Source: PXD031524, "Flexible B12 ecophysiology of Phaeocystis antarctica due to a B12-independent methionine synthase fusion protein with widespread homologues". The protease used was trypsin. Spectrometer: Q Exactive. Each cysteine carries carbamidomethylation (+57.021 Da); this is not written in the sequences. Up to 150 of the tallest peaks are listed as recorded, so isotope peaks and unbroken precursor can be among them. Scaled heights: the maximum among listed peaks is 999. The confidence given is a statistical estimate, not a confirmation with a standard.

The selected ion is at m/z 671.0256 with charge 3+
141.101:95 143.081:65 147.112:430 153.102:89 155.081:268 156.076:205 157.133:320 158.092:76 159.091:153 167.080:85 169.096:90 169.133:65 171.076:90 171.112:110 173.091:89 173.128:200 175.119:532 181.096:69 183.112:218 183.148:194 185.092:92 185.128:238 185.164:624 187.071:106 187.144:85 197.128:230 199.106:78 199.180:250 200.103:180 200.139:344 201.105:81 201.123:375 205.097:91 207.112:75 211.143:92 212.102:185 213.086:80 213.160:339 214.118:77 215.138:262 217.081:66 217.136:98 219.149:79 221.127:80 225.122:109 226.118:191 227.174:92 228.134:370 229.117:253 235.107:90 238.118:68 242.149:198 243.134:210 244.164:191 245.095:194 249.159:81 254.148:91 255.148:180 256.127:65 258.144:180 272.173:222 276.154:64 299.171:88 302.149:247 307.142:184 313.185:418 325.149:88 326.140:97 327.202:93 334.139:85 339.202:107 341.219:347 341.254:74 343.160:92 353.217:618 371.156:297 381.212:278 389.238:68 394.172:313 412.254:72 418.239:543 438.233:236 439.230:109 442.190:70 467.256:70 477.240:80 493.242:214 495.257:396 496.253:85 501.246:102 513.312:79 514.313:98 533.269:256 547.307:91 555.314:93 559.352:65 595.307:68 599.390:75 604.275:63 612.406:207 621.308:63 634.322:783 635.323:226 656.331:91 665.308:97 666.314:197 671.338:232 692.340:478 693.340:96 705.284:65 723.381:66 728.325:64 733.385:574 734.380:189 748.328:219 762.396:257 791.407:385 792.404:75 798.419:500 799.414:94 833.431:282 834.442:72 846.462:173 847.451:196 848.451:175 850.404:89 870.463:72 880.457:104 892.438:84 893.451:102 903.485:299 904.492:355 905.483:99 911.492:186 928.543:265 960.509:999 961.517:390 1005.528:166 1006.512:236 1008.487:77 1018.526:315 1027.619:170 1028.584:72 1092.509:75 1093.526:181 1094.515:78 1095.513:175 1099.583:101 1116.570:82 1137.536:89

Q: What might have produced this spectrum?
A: IVQVDPNNINLVAQVSCK
Certainty: 99%

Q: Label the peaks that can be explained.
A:
147.112  y1
185.164  a2
213.160  b2
238.118  y4-H2O^2+
302.149  y5-H2O^2+
307.142  y2
341.219  b3
394.172  y3
493.242  y4
555.314  b5
604.275  y5-NH3
621.308  y5
692.340  y6
693.340  y6 isotope
791.407  y7
792.404  y7 isotope
880.457  b8
904.492  y8
1018.526  y9